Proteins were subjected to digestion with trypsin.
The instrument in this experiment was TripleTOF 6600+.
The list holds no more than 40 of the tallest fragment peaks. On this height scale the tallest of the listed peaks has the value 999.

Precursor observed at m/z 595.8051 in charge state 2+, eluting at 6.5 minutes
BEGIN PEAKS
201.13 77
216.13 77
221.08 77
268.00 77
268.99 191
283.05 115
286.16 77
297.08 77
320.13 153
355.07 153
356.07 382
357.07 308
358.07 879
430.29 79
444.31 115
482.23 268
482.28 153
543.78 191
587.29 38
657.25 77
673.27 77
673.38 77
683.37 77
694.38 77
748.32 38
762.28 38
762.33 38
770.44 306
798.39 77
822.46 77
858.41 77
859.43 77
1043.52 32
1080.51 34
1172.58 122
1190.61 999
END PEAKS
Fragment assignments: {"673.38": "y6", "770.44": "y7", "1043.52": "y10", "320.13": "b3", "858.41": "b8", "587.29": "parent-17(2+)"}
Best candidate: FGDTPPKDVSK
Est. probability: 90%
Modified residues: none; Molecular formula: C53H83N13O18; Explained intensity: 12%; Bond coverage: 5 of 10; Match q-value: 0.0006; Precursor neutral mass: 1189.596 Da